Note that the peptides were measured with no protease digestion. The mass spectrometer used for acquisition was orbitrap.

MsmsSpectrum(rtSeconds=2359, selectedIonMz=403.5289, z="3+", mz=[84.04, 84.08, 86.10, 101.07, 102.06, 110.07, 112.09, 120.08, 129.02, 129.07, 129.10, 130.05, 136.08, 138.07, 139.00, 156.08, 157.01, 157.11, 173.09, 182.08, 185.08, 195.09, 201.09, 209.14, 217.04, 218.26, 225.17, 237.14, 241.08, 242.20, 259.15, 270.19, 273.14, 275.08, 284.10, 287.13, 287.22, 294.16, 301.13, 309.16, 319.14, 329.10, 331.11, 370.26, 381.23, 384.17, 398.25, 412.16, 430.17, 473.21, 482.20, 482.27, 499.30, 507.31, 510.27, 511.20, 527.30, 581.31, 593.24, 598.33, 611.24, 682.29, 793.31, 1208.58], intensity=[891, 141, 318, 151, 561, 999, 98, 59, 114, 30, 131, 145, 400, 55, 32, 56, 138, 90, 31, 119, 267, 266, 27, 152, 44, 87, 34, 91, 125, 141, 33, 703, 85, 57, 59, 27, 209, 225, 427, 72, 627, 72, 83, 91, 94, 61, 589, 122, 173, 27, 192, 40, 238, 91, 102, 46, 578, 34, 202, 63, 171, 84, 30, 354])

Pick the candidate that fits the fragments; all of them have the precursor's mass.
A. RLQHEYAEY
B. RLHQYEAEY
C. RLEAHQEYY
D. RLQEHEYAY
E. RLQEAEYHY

Chosen: E (RLQEAEYHY). Matched b and y ions per candidate: 3 for A, 3 for B, 2 for C, 5 for D and 9 for E.

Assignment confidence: 99%
Marked peaks: 182.08 y1, 319.14 y2, 482.20 y3, 611.24 y4, 682.29 y5, 270.19 b2, 398.25 b3, 527.30 b4, 598.33 b5, 301.13 y2-H2O, 593.24 y4-H2O, 381.23 b3-NH3, 510.27 b4-NH3, 581.31 b5-NH3, 242.20 a2, 370.26 a3, 499.30 a4, 1208.58 precursor, 173.09 internal EA-CO, 201.09 internal EA, 412.16 internal EYH-H2O, 430.17 internal EYH, 84.04 Imm-E-H2O, 86.10 Imm-L/I, 101.07 Imm-Q, 102.06 Imm-E, 110.07 Imm-H, 112.09 Imm-R-NH3, 136.08 Imm-Y